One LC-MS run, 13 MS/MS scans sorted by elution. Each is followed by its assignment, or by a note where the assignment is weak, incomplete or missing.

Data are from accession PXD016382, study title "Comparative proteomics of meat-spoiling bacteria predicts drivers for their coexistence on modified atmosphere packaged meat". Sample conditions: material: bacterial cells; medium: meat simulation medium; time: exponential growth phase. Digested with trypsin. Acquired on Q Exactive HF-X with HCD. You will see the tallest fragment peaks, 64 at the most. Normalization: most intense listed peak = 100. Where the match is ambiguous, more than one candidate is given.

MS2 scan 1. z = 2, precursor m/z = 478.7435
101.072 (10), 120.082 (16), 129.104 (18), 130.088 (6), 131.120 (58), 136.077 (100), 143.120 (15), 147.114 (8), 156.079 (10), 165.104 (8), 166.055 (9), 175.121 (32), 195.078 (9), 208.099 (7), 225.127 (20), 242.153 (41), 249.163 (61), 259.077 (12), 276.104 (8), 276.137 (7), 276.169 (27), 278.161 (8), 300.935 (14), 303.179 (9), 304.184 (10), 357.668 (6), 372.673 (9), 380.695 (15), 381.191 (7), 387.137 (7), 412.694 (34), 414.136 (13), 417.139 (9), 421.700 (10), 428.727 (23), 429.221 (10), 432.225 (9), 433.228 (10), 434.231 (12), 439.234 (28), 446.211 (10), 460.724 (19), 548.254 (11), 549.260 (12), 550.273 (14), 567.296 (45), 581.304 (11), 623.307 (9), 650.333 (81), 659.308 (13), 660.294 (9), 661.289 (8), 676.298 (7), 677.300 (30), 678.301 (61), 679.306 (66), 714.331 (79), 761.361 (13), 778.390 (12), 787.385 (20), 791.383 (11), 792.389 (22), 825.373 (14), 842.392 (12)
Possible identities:
  LQM[+15.9949]QYTR at M+1 (confidence 99%)
Theoretical neutral mass: 954.4593 Da
What each peak is: y1 at 175.121, y2 at 276.169, y3 at 439.234, y4 at 567.296, y5 at 714.331, y5^2+ at 357.668, y6 at 842.392, y6^2+ at 421.700, b2 at 242.153, y4-17 at 550.273, y5-64 at 650.333, y6-64 at 778.390, y6-18^2+ at 412.694, b2-17 at 225.127, Q immonium at 101.072, Y immonium at 136.077

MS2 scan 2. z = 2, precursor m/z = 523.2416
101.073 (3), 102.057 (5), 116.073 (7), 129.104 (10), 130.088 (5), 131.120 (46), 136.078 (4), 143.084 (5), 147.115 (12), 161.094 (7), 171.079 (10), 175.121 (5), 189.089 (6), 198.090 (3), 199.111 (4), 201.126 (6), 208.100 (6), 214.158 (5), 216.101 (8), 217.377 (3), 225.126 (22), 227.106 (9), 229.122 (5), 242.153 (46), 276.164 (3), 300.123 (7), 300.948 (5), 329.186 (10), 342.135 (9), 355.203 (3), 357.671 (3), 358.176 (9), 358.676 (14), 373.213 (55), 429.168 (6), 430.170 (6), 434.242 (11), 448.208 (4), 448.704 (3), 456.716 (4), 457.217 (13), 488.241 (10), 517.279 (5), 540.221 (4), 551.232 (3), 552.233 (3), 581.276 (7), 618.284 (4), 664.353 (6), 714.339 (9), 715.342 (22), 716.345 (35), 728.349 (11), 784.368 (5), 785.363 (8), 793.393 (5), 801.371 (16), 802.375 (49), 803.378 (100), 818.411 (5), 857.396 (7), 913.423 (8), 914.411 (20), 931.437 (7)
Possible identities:
  STEFM[+15.9949]SATR (confidence 90%)
Theoretical neutral mass: 1044.4546 Da
What each peak is: y1 at 175.121, y2 at 276.164, y4 at 434.242, y5 at 581.276, y6 at 728.349, y7 at 857.396, b2 at 189.089, y5-64 at 517.279, y6-64 at 664.353, y7-64 at 793.393, b2-18 at 171.079, b3-18 at 300.123, a2 at 161.094, E immonium at 102.057

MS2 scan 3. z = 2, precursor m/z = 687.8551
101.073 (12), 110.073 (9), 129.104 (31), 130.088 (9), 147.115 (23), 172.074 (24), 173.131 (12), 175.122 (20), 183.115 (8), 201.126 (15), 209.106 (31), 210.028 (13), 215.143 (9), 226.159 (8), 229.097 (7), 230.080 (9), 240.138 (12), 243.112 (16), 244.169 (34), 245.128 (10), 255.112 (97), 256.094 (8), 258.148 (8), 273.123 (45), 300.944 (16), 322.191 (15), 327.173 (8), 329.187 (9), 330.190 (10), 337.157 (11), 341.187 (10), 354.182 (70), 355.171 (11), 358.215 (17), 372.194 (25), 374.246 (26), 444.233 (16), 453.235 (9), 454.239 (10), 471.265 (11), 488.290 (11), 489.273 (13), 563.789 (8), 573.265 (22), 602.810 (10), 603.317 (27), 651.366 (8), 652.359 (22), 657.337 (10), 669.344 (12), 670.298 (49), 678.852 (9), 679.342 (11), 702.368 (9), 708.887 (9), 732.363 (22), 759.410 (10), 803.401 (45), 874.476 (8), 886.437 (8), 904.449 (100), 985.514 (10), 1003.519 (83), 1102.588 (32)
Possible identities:
  NGTVVTAEN[+0.9840]NNIK (confidence 60%)
  NGTVVTAENN[+0.9840]NIK (confidence 35%)
Localization is not certain.
What each peak is under the best match: y1 at 147.115, y3 at 374.246, y4 at 488.290, y5 at 603.317, y6 at 732.363, y7 at 803.401, y8 at 904.449, y9 at 1003.519, y10 at 1102.588, b2 at 172.074, b3 at 273.123, b4 at 372.194, b5 at 471.265, y1-18 at 129.104, y1-17 at 130.088, y8-18 at 886.437, y9-18 at 985.514, b3-18 at 255.112, b3-17 at 256.094, b4-18 at 354.182, b5-17 at 454.239, a3 at 245.128, p-18^2+ at 678.852, p-17^2+ at 679.342, internal TV-28 at 173.131, internal TV-18 at 183.115, internal TV at 201.126, internal NN at 229.097, internal N[+0.9840]N at 230.080, internal GTV-18 at 240.138, internal GTV at 258.148

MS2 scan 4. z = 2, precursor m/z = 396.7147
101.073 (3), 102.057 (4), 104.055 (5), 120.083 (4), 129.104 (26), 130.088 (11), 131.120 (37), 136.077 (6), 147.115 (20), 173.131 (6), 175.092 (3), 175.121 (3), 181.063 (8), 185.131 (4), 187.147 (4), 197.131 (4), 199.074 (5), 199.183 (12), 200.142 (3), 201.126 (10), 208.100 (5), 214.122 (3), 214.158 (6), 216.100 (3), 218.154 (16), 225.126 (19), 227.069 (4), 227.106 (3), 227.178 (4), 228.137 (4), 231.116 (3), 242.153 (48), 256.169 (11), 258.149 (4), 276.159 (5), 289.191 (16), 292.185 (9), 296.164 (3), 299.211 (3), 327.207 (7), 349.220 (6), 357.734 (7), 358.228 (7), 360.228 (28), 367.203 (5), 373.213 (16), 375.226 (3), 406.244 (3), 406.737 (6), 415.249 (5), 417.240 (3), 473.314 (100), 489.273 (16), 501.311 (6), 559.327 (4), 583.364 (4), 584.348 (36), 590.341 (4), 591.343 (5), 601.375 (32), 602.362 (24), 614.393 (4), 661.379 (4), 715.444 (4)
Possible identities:
  MAQAMIK (confidence 45%)
  other (confidence 55%)
What each peak is: y1 at 147.115, y5 at 590.341, y6 at 661.379, y1-17 at 130.088, a2 at 175.092, M immonium at 104.055

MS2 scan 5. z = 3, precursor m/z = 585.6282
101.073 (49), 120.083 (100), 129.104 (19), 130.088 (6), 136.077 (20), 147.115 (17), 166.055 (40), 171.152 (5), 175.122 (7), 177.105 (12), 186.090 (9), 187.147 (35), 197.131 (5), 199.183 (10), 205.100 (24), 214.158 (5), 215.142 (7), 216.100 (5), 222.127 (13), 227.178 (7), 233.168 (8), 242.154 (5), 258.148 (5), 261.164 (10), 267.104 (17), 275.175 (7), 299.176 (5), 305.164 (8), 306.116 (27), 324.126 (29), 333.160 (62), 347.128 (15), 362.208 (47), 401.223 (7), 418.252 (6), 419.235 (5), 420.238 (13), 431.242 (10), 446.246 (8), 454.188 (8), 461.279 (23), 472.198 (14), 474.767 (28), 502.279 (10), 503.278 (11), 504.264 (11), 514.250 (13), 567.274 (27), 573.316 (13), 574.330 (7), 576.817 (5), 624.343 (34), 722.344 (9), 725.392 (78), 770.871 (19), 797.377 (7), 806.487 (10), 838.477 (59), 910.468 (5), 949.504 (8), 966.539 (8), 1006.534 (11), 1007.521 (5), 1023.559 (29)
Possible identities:
  TIPSDWTEHNGSAALR (confidence 60%)
  other (confidence 40%)
What each peak is: y1 at 175.122, y6 at 574.330, y13^2+ at 722.344, y14^2+ at 770.871, b2 at 215.142, b5 at 514.250, b2-18 at 197.131, a2 at 187.147

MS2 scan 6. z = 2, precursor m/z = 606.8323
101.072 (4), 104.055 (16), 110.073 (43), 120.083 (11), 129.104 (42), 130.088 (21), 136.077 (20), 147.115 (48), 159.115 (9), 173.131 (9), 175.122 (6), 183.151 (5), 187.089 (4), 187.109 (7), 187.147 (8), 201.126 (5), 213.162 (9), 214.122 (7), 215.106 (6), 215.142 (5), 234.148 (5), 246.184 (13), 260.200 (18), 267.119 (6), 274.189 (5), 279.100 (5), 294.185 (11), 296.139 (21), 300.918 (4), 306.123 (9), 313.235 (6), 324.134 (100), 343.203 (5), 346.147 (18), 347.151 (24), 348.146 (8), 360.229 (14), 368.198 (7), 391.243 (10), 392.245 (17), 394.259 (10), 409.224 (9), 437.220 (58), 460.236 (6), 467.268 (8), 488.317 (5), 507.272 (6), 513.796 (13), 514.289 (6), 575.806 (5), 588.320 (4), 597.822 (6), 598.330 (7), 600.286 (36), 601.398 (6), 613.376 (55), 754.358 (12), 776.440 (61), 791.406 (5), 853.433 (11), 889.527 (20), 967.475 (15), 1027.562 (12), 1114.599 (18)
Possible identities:
  [+27.9949]-GTHIYPGVNVK (confidence 55%)
  GT[+27.9949]HIYPGVNVK (confidence 35%)
Localization is not certain.
What each peak is under the best match: y1 at 147.115, y2 at 246.184, y3 at 360.229, y6 at 613.376, y7 at 776.440, y8 at 889.527, y9^2+ at 513.796, b3 at 324.134, b4 at 437.220, b5 at 600.286, b7 at 754.358, b8 at 853.433, b9 at 967.475, y1-18 at 129.104, y1-17 at 130.088, y3-17 at 343.203, b3-18 at 306.123, a3 at 296.139, a4 at 409.224, p-18^2+ at 597.822, internal VN at 214.122, internal PGVN at 368.198, internal PGVNV at 467.268, H immonium at 110.073, Y immonium at 136.077

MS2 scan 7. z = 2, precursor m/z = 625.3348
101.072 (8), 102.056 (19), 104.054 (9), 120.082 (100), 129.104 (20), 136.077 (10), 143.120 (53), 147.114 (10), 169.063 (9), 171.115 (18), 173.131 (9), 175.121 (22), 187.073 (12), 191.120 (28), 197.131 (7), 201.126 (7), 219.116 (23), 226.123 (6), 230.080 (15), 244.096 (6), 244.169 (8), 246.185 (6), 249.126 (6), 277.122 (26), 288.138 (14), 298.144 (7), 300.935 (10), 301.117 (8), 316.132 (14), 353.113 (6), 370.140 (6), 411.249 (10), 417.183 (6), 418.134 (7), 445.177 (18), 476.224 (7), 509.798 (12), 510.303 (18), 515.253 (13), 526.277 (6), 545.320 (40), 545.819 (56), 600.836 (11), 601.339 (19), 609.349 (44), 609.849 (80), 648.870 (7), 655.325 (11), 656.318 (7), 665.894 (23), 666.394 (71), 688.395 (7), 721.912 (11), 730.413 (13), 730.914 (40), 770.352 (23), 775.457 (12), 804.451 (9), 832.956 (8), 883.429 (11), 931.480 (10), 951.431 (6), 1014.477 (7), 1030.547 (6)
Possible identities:
  AFVDQAEIEVK at M+1 (confidence 60%)
  other (confidence 40%)
What each peak is: y1 at 147.114, y2 at 246.185, y6 at 688.395, y8 at 931.480, y9 at 1030.547, b2 at 219.116, y1-18 at 129.104, a2 at 191.120, Q immonium at 101.072, E immonium at 102.056, F immonium at 120.082

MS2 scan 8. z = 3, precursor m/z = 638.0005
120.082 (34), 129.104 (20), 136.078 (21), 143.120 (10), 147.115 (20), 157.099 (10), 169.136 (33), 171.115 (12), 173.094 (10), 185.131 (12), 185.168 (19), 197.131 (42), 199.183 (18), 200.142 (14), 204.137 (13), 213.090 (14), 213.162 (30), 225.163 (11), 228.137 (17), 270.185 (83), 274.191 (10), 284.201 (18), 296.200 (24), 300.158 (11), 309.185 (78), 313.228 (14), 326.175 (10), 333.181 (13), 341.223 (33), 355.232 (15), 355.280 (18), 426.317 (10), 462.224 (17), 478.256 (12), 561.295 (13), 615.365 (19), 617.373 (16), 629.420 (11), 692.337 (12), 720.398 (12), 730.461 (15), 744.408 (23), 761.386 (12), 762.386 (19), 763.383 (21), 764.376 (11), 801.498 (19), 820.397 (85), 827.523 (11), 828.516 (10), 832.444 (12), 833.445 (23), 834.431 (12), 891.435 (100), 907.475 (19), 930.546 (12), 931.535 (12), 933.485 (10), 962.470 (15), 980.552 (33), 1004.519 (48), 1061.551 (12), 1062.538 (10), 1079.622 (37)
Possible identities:
  KTMMAAQQLYEGVNLGR at M+2 (confidence 40%)
  other (confidence 60%)
What each peak is: y6 at 615.365, y7 at 744.408, y8 at 907.475, y16^2+ at 891.435, Y immonium at 136.078

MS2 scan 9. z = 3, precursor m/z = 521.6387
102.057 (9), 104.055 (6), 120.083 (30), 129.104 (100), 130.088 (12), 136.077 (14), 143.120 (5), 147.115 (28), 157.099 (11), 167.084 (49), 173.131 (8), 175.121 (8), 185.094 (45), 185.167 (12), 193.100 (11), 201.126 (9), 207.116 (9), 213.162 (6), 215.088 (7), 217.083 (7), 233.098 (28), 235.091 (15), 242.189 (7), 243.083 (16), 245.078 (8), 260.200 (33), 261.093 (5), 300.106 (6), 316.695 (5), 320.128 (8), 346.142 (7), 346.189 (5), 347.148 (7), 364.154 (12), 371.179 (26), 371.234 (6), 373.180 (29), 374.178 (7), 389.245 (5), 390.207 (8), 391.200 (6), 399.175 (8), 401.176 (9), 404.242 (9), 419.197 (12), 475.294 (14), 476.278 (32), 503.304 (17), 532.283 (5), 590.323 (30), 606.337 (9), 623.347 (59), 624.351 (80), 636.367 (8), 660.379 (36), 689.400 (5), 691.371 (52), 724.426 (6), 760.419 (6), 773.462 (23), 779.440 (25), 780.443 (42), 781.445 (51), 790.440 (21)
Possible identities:
  LKDFGVIVTN[+0.9840]ASGLK (confidence 95%)
Theoretical neutral mass: 1561.8716 Da
What each peak is: y1 at 147.115, y2 at 260.200, y5 at 475.294, y6 at 590.323, y7 at 691.371, y7^2+ at 346.189, y8 at 790.440, b2 at 242.189, b6 at 660.379, b7 at 773.462, y1-18 at 129.104, y1-17 at 130.088, internal DFG at 320.128, internal KDF at 391.200, internal DFGV at 419.197, F immonium at 120.083

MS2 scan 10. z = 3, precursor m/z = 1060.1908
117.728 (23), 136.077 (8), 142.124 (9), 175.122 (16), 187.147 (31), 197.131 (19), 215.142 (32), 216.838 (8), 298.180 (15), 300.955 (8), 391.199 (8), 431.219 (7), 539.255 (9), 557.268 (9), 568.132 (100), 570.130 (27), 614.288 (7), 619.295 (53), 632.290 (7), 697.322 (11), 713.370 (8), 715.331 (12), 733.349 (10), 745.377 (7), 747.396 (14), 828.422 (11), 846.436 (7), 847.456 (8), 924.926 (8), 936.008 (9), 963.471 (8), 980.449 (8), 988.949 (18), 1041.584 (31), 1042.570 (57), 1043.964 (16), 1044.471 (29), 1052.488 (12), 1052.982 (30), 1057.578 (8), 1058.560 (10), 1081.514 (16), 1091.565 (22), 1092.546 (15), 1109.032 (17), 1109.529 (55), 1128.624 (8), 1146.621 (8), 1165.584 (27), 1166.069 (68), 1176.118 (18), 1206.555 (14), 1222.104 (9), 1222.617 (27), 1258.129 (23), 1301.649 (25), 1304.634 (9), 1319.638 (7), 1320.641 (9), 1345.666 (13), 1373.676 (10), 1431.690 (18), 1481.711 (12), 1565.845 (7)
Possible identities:
  LTTDGSSAILLQQ[+0.9840]DSYYIDQSEKPMSER at M+2 (confidence 70%)
  LTTDGSSAILLQ[+0.9840]QDSYYIDQSEKPMSER at M+2 (confidence 10%)
  other (confidence 20%)
What each peak is under the best match: y1 at 175.122, y3 at 391.199, y5 at 619.295, y6 at 747.396, y8 at 963.471, y10 at 1206.555, y11 at 1319.638, y16^2+ at 988.949, y17^2+ at 1052.982, y18^2+ at 1109.529, y19^2+ at 1166.069, y20^2+ at 1222.617, y21^2+ at 1258.129, y22^2+ at 1301.649, y24^2+ at 1373.676, y26^2+ at 1481.711, b2 at 215.142, b4 at 431.219, b8 at 733.349, b9 at 846.436, y16-17^2+ at 980.449, y17-18^2+ at 1043.964, y17-17^2+ at 1044.471, b2-18 at 197.131, b3-18 at 298.180, b6-18 at 557.268, b8-18 at 715.331, b9-18 at 828.422, a2 at 187.147, Y immonium at 136.077, y11 iso1 at 1320.641

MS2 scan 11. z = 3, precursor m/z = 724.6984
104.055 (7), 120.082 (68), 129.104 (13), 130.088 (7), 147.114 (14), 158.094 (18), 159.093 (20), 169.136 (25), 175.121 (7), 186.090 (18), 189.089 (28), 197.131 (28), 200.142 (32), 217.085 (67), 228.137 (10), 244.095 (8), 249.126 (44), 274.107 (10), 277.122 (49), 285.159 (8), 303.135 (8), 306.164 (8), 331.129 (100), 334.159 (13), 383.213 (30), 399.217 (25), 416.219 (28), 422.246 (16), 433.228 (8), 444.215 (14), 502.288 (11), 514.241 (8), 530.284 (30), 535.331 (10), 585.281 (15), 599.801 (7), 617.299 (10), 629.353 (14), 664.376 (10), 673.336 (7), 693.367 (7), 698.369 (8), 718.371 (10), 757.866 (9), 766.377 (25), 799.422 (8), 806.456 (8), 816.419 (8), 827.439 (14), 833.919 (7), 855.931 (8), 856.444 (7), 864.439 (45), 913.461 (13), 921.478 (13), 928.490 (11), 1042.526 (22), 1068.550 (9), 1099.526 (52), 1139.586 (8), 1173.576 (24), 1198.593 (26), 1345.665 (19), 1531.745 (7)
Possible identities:
  SENIPVWFVGENTLADHSR at M+1 (confidence 99%)
Theoretical neutral mass: 2170.0443 Da
What each peak is: y1 at 175.121, y3 at 399.217, y4 at 514.241, y5 at 585.281, y6 at 698.369, y7 at 799.422, y8 at 913.461, y10 at 1099.526, y11 at 1198.593, y11^2+ at 599.801, y12 at 1345.665, y12^2+ at 673.336, y13 at 1531.745, y13^2+ at 766.377, y15^2+ at 864.439, y18^2+ at 1042.526, b2 at 217.085, b3 at 331.129, b4 at 444.215, y1-17 at 158.094, y13-17^2+ at 757.866, y15-17^2+ at 855.931, a2 at 189.089, a3 at 303.135, a4 at 416.219, internal PV-28 at 169.136, internal PV at 197.131, internal NI-28 at 200.142, internal NI at 228.137, internal EN at 244.095, internal WF-28 at 306.164, internal WF at 334.159, internal PVW at 383.213, internal VWF at 433.228, internal PVWF at 530.284, internal PVWFV at 629.353, F immonium at 120.082, W immonium at 159.093

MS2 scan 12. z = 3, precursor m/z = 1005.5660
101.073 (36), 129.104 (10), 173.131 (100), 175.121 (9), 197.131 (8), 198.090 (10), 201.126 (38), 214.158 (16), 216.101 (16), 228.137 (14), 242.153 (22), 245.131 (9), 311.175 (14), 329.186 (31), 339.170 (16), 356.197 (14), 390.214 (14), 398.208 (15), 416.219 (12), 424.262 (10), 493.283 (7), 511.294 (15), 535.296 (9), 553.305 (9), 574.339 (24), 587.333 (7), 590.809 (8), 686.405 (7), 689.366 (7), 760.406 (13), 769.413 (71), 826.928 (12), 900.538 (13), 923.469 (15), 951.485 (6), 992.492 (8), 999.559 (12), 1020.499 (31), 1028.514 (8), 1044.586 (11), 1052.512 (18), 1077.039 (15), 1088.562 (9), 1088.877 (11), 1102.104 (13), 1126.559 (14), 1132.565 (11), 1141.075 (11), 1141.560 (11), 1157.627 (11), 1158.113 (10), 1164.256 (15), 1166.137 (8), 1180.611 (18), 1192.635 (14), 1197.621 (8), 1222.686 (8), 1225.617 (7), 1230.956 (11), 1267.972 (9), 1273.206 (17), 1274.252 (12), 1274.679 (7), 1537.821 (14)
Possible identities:
  QLNITLQN[+0.9840]GQIYLEKDQITIVNNAIR at M+1 (confidence 90%)
Theoretical neutral mass: 3012.6244 Da
What each peak is: y1 at 175.121, y5 at 587.333, y6 at 686.405, y8 at 900.538, y18^2+ at 1044.586, y19^2+ at 1102.104, y20^2+ at 1166.137, y21^2+ at 1222.686, y22^2+ at 1273.206, b2 at 242.153, b3 at 356.197, y20-17^2+ at 1157.627, b3-17 at 339.170, b5-17 at 553.305, a1 at 101.073, a2 at 214.158, p-17^3+ at 999.559, internal NIT-18 at 311.175, internal NIT at 329.186

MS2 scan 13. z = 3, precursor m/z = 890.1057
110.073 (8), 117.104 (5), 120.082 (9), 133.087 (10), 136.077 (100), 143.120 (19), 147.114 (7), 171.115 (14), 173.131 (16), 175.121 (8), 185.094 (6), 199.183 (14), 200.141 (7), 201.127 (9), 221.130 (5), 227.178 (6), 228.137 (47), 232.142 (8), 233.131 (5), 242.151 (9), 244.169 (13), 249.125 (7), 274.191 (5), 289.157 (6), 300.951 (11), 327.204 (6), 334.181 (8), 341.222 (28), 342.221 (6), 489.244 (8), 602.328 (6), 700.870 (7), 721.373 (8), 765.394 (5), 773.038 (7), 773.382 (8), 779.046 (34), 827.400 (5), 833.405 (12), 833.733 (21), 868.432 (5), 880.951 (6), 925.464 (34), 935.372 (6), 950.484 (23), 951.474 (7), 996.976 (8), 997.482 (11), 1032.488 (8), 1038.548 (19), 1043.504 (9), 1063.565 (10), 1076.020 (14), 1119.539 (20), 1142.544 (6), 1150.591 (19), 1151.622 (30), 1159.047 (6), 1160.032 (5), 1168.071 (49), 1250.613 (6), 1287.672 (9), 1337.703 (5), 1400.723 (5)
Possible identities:
  GIYPSSANFS[+27.9949]TDLHSLGQYIQEGR (confidence 60%)
  GIYPSSANFST[+27.9949]DLHSLGQYIQEGR (confidence 25%)
  other (confidence 15%)
Localization is not certain.
What each peak is under the best match: y1 at 175.121, y2 at 232.142, y4 at 489.244, y5 at 602.328, y6 at 765.394, y8 at 950.484, y9 at 1063.565, y10 at 1150.591, y11 at 1287.672, y12 at 1400.723, y12^2+ at 700.870, y17^2+ at 996.976, y18^2+ at 1032.488, y19^2+ at 1076.020, y20^2+ at 1119.539, y21^2+ at 1168.071, y21^3+ at 779.046, b2 at 171.115, b3 at 334.181, y21-18^2+ at 1159.047, a2 at 143.120, internal SL-28 at 173.131, internal PS at 185.094, internal SL at 201.127, internal IQ at 242.151, H immonium at 110.073, F immonium at 120.082, Y immonium at 136.077, y17^2+ iso1 at 997.482